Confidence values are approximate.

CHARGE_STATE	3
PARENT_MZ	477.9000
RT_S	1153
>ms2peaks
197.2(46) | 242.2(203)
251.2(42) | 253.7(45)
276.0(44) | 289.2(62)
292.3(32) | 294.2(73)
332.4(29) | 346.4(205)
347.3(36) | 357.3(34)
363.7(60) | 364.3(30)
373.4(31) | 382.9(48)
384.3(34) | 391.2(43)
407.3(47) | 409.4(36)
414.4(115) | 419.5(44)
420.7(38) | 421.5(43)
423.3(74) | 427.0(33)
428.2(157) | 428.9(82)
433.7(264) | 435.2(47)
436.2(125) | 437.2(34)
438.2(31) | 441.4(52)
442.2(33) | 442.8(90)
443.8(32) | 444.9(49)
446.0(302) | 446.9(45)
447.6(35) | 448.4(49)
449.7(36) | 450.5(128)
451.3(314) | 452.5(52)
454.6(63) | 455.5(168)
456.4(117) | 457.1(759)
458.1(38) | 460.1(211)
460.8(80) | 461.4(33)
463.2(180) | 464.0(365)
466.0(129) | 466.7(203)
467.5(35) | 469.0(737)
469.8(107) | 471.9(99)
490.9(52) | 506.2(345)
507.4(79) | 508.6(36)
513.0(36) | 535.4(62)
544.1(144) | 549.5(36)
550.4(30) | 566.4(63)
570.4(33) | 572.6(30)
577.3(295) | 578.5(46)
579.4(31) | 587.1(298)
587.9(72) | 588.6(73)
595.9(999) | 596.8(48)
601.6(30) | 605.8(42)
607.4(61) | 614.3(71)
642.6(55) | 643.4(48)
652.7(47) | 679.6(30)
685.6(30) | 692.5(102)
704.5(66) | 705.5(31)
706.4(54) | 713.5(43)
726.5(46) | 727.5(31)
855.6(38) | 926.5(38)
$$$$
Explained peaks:
595.9,y10 2+
464.0,b8 2+
506.2,y4
577.3,y5
433.7,y7 2+
346.4,y3
242.2,b2
428.2,b7 2+
544.1,b9 2+
471.9,prec-H2O 3+
507.4,y4 isotope
566.4,b5
706.4,y6
578.5,y5 isotope
726.5,b6
855.6,b7
926.5,b8
Assignment: KIPLNC(cam)EAC(cam)GNR
Match confidence: 99%
Modifications: carbamidomethylation on C6 and carbamidomethylation on C9 | Molecular formula: C57H98N20O19S2 | Calculated mass: 1430.6759 Da | Share of listed intensity explained: 33% | Protein: Large ribosomal subunit protein bL33A (rpmG1, Q9AGS7) | Measured neutral mass: 1430.678 Da

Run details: Sampled organism(s): Staphylococcus aureus subsp. aureus str. Newman. Enzyme used for proteolysis: trypsin. Peptide fragmentation: CID. MS2 resolution: low (0.5 m/z tolerance).